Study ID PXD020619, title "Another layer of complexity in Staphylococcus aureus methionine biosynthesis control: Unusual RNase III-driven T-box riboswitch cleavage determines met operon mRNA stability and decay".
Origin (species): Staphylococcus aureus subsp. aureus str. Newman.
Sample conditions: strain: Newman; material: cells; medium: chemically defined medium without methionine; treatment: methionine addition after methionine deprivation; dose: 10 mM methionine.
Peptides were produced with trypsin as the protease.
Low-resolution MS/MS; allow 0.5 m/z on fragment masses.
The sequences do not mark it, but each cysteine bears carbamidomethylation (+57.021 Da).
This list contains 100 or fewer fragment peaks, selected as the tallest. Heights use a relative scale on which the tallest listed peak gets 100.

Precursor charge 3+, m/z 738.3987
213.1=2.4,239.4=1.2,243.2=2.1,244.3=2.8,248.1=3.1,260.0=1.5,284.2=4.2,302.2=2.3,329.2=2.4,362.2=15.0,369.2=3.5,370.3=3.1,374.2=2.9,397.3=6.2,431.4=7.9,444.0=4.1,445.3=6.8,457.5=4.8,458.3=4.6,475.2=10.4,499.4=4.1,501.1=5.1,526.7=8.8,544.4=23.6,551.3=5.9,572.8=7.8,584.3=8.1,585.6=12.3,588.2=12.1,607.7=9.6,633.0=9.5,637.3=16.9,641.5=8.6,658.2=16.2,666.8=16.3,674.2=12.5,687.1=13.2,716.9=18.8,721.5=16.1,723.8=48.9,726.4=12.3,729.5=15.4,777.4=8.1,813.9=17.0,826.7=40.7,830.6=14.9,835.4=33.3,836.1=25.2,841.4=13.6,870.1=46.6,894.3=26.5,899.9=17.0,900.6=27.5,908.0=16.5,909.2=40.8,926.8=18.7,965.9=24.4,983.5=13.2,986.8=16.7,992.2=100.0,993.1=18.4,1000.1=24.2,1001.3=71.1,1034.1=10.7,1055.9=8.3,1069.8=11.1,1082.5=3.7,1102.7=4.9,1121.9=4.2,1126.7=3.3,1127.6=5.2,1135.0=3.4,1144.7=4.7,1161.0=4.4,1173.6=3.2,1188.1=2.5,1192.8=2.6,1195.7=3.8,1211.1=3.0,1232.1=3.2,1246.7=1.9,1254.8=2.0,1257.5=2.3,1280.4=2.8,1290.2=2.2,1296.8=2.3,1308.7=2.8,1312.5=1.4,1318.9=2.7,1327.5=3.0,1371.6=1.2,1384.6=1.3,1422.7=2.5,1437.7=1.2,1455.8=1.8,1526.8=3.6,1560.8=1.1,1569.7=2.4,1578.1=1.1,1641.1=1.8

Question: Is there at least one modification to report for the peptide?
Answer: Modifications to report: none.

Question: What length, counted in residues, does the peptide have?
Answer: It has 20 residues.

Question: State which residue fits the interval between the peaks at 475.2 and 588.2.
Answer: The spacing comes out at 113.0. That corresponds to leucine or isoleucine (L/I), residue mass 113.1.

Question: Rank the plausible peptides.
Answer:
* IVALFPEAVEGQENQLLNTK (high, 99%)

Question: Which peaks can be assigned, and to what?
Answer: {"b2": 213.1, "y2": 248.1, "b3": 284.2, "y3": 362.2, "b4": 397.3, "y4": 475.2, "b5 or y9^2": 544.4, "y10^2": 572.8, "y5": 588.2, "y11^2": 637.3, "b6": 641.5, "y12^2": 687.1, "y7": 830.6, "y15^2": 835.4, "b8": 841.4, "b16^2": 870.1, "y16^2": 909.2, "b17^2": 926.8, "y17^2": 965.9, "b18^2": 983.5, "y18-18^2": 992.2, "y18^2": 1001.3, "b19^2": 1034.1, "b10": 1069.8, "b11": 1126.7, "y10-17": 1127.6, "y10": 1144.7, "b12": 1254.8}

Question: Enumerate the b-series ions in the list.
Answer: b2, b3, b4, b6, b8, b10, b11, b12, b16, b17, b18 and b19.

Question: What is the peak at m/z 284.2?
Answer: mz=284.2; ion=b3; description=the first 3 residues (IVA), charge 1+

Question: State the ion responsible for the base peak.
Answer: The peak at m/z 992.2 is assigned to y18-18^2, which represents the last 18 residues (ALFPEAVEGQENQLLNTK), charge 2+ after loss of water.